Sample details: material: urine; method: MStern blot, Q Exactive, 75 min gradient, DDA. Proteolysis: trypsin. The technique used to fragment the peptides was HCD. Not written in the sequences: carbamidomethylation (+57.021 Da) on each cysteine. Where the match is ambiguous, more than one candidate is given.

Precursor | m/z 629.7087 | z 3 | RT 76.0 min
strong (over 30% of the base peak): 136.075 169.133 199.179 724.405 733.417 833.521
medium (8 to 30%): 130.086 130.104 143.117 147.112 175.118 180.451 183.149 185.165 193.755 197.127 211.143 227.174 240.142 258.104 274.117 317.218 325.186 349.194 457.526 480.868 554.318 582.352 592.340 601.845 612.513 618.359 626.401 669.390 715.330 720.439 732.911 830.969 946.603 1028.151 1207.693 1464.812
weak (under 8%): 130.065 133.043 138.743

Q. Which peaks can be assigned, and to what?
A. y_1 +K at 147.112; y_3 +GI at 317.218; y_5 +FQ at 592.340; y_6 +K at 720.439; y_7 +L at 833.521; y_8 +L at 946.603; y_12 at 1464.812; y_12²⁺ at 732.911; y_14²⁺ +PV at 830.969; y_14³⁺ at 554.318; b_2 +LL at 227.174; y_1-NH3 at 130.086; a_2 at 199.179; PV-CO internal at 169.133; LP-CO internal at 183.149; PV internal at 197.127; LP internal at 211.143; PVQ internal at 325.186; y_12²⁺ isotope at 733.417

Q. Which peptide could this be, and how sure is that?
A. LLPVQENFLLKFQGIK (prob. 0.99)